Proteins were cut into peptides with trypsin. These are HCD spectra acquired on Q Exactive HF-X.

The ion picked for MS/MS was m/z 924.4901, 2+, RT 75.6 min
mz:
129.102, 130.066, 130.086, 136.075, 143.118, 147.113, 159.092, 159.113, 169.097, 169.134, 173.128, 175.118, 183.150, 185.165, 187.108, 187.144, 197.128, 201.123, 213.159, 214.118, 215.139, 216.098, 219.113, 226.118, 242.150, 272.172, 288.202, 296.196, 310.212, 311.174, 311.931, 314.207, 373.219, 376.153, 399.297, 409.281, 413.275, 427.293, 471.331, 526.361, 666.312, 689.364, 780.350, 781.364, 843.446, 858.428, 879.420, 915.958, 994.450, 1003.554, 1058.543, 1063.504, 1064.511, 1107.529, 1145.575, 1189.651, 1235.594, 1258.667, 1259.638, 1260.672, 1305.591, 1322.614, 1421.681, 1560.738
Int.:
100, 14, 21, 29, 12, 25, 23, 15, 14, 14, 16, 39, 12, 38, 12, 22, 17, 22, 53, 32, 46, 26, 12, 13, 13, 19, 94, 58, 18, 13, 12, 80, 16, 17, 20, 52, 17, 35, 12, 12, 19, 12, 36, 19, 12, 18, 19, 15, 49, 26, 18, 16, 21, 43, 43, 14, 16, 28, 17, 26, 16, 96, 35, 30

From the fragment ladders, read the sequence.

The precursor has m/z 924.4901 and charge 2+, which gives a neutral mass of 1846.966 Da.

y-ion series, C-terminus onward, starting at 19.018 (water plus a proton):
y1 147.113: +128.095 = K
y(n) 666.312: +519.199 = unidentified residues
y(n) 780.350: +114.038 = N
y(n) 879.420: +99.070 = V
y(n) 994.450: +115.030 = D
y(n) 1107.529: +113.079 = L/I
y(n) 1235.594: +128.065 = Q
y(n) 1322.614: +87.020 = S
y(n) 1421.681: +99.067 = V
Last y ion to whole peptide (MH+): 426.29 = unidentified residues

b ions, from the N-terminus, starting at a proton (1.007):
b2 213.159: +212.152 = a gap that could be L/I + V
b3 314.207: +101.048 = T
b4 427.293: +113.086 = L/I
b5 526.361: +99.068 = V

That gives <gap 212.152>TLVSQLDVN<gap 519.199>K; these steps do not settle the rest. I and L are not distinguished.

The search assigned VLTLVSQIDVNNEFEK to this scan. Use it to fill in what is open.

- VL: calculated 212.152, observed 212.152
- NEFE: calculated 519.197, observed 519.199
The whole peptide comes to 1846.968 Da, against 1846.966 measured.

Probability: 99%
Interpreted peaks: 129.102 y1-H2O, 130.086 y1-NH3, 147.113 y1, 185.165 a2, 213.159 b2, 296.196 b3-H2O, 314.207 b3, 399.297 a4, 409.281 b4-H2O, 427.293 b4, 526.361 b5, 666.312 y5, 780.350 y6, 879.420 y7, 994.450 y8, 1107.529 y9, 1235.594 y10, 1305.591 y11-NH3, 1322.614 y11, 1421.681 y12